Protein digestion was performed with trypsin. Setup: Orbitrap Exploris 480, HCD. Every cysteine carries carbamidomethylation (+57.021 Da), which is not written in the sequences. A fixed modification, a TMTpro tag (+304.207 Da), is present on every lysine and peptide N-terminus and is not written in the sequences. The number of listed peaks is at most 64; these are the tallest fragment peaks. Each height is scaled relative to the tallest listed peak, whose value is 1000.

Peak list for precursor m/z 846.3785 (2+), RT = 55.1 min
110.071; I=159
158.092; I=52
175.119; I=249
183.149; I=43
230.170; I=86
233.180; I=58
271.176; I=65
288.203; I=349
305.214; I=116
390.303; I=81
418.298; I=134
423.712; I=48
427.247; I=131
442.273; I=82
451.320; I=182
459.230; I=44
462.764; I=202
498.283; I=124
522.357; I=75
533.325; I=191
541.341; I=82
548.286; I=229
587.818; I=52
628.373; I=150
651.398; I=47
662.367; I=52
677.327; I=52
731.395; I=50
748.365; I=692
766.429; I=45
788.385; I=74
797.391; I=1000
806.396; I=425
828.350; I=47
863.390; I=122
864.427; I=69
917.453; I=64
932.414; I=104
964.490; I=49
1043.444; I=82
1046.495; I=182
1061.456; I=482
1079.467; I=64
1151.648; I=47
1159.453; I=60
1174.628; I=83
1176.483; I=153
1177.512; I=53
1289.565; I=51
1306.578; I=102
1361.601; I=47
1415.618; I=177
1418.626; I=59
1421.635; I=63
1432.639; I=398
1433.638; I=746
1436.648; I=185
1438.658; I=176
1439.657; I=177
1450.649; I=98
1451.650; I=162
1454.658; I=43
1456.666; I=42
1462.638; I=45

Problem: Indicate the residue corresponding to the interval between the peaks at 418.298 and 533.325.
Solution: The gap amounts to 115.027; the matching residue is aspartate (D) at residue mass 115.027.

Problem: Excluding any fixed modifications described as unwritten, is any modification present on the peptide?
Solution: Modified: yes (phosphorylation on S4).

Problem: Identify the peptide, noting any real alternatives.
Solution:
1. LDES(+79.97)DAEMELR - 0.99

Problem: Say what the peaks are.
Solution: y1 +R = 175.119, y2 +L = 288.203, y4 +ME = 548.286, y5 +E = 677.327, y6 +A = 748.365, y7 +D = 863.390, b1 +L = 418.298, b2 +D = 533.325, b3 +E = 662.367, y1-NH3 = 158.092, y2-NH3 = 271.176, y8-H3PO4 = 932.414, y9-H3PO4 = 1061.456, y10-H3PO4 = 1176.483, b4-H3PO4 = 731.395, b6-H3PO4 = 917.453, b7-H3PO4 = 1046.495, b9-H3PO4 = 1306.578, a1 = 390.303, parent-H3PO4^2+ = 797.391, cleaved tag = 305.214

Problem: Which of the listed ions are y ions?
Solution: y1, y2, y4, y5, y6 and y7.

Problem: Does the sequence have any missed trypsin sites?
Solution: There are none.